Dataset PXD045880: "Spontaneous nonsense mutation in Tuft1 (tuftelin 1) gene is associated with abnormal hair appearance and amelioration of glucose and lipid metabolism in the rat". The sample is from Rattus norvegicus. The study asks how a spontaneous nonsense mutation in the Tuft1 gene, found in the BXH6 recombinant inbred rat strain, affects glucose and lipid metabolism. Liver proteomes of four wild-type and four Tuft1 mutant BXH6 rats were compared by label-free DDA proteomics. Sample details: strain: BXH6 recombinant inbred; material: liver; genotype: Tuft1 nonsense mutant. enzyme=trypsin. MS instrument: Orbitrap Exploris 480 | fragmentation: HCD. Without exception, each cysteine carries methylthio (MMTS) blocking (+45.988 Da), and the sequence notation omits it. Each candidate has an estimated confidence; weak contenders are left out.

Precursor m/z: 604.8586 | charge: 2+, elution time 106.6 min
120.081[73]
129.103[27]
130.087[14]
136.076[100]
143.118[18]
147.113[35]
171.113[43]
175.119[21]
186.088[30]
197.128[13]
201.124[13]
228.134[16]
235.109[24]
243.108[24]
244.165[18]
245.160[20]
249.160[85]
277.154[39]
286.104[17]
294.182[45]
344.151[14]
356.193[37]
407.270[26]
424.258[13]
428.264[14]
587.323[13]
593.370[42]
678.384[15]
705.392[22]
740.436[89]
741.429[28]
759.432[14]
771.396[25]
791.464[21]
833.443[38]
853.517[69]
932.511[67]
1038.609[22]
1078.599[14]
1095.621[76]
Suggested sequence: LGGQLFSVIFK, 0.99
Mass error: +5.1 ppm
Bond coverage: 9 of 10
From protein: 4'-phosphopantetheine phosphatase (Pank4, Q923S8)
Measured neutral mass: 1207.703 Da
Stretches of unproven order: S7-V8
Fragment annotation: 120.081 is imm. F, 129.103 is y1-H2O, 130.087 is y1-NH3, 143.118 is a2, 147.113 is y1, 171.113 is b2, 186.088 is int GQ, 228.134 is b3, 235.109 is int FS, 243.108 is int GGQ, 277.154 is y2-NH3, 294.182 is y2, 356.193 is b4, 407.270 is y3, 593.370 is y5, 740.436 is y6, 853.517 is y7, 1038.609 is y9, 1078.599 is y10-NH3, 1095.621 is y10